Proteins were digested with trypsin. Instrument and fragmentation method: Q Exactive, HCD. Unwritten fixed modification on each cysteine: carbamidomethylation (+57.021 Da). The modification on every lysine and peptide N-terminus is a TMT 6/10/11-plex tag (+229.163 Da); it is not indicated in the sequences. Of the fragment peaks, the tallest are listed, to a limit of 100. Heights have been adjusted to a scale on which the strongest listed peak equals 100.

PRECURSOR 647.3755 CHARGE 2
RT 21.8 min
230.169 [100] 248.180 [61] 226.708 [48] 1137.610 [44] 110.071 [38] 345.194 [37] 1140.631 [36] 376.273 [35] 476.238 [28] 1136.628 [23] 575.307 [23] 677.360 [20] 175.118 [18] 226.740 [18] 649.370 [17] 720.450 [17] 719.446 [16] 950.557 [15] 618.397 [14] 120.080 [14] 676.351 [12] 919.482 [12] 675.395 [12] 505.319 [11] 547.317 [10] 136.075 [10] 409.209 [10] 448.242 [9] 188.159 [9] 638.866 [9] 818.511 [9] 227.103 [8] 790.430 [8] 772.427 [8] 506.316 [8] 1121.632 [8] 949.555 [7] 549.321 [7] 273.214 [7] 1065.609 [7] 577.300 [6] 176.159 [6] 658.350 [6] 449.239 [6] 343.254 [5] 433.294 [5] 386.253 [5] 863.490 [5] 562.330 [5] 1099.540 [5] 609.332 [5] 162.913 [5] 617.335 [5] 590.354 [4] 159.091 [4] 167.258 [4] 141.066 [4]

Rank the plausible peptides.
DMVTLEK [99%]

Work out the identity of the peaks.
{"tag ion": 230.169, "b1": 345.194, "y1": 376.273, "a2": 448.242, "b2": 476.238, "y2": 505.319, "y2 isotope": 506.316, "a3": 547.317, "b3": 575.307, "y3": 618.397, "prec-NH3++": 638.866, "b4-H2O": 658.350, "b4": 676.351, "y4": 719.446, "y5": 818.511, "y6": 949.555}

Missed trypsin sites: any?
Count: 0.

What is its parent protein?
Protein HIGH CHLOROPHYLL FLUORESCENCE PHENOTYPE 244, chloroplastic (HCF244, O65502), residues 362 to 368 (shared; other genes: 1).

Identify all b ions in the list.
b1, b2, b3 and b4.